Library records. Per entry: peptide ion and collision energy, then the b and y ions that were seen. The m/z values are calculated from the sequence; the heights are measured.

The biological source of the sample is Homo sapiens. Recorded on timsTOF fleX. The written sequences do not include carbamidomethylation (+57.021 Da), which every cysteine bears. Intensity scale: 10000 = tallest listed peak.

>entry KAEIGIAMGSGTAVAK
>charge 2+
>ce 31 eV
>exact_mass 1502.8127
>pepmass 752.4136
m/e | rel. int. | label
1286.677 | 3555 | b14+
1175.645 | 5225 | y13+
1062.561 | 8555 | y12+
1015.524 | 7666 | b11+
1005.540 | 7002 | y11+
892.456 | 9775 | y10+
871.471 | 6113 | b9+
821.419 | 5557 | y9+
814.449 | 1000 | b8+
690.378 | 5332 | y8+
683.409 | 4778 | b7+
633.357 | 7666 | y7+
612.372 | 3889 | b6+
546.325 | 10000 | y6+
499.287 | 5444 | b5+
442.266 | 9775 | b4+
329.182 | 6665 | b3+

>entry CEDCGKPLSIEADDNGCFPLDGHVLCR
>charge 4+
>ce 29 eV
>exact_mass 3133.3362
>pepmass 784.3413
m/e | rel. int. | label
1360.587 | 1666 | b12+
1213.615 | 4097 | y10+
1197.488 | 4167 | b21++
1193.052 | 4167 | y21++
1160.507 | 2639 | b10+
1066.546 | 764 | y9+
1047.423 | 5557 | b9+
1044.467 | 4307 | y18++
1034.906 | 2430 | b18++
987.925 | 10000 | y17++
969.493 | 3472 | y8+
961.372 | 6182 | b17++
923.404 | 4722 | y16++
887.885 | 4236 | y15++
881.356 | 5693 | b16++
856.409 | 2639 | y7+
852.846 | 7290 | b15++
830.372 | 9443 | y14++
772.858 | 4932 | y13++
750.255 | 4236 | b6+
741.382 | 3472 | y6+
715.837 | 5415 | y12++
684.361 | 4167 | y5+
680.797 | 7778 | b12++
645.279 | 5835 | b11++
622.160 | 1805 | b5+
565.138 | 5415 | b4+
547.302 | 2986 | y4+
533.777 | 4653 | y9++
524.215 | 5137 | b9++
405.107 | 6597 | b3+
335.150 | 8193 | y2+
290.081 | 1459 | b2+

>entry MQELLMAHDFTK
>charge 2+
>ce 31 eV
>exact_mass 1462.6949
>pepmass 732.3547
m/e | rel. int. | label
1332.662 | 1227 | y11+
1317.597 | 1227 | b11+
1204.603 | 6504 | y10+
1075.560 | 3066 | y9+
1069.480 | 3066 | b9+
962.476 | 1595 | y8+
954.454 | 613 | b8+
849.392 | 10000 | y7+
817.395 | 552 | b7+
746.358 | 2944 | b6+
718.352 | 3682 | y6+
647.315 | 8037 | y5+
615.317 | 5889 | b5+
510.256 | 6748 | y4+
502.233 | 5522 | b4+
395.229 | 5215 | y3+
389.149 | 8403 | b3+
260.106 | 2700 | b2+
248.160 | 3926 | y2+

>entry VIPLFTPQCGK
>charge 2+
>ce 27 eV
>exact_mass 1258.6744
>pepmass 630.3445
m/e | rel. int. | label
1047.529 | 8125 | y9+
950.476 | 5850 | y8+
837.392 | 7588 | y7+
690.324 | 8931 | y6+
671.413 | 5269 | b6+
589.276 | 9507 | y5+
570.365 | 1250 | b5+
492.223 | 2009 | y4+
423.297 | 1920 | b4+
364.165 | 10000 | y3+
310.213 | 2856 | b3+
213.160 | 2678 | b2+

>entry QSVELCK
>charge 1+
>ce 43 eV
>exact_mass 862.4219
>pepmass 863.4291
m/e | rel. int. | label
735.371 | 4712 | y6+
717.324 | 2307 | b6+
557.293 | 7886 | b5+
549.270 | 8076 | y4+
420.228 | 2404 | y3+
315.166 | 7788 | b3+
307.143 | 10000 | y2+

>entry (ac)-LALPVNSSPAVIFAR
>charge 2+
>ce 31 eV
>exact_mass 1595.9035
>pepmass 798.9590
m/e | rel. int. | label
1257.695 | 7417 | y12+
1160.642 | 3833 | y11+
737.419 | 10000 | b7+
437.276 | 5581 | b4+
340.223 | 8999 | b3+
227.139 | 8916 | b2+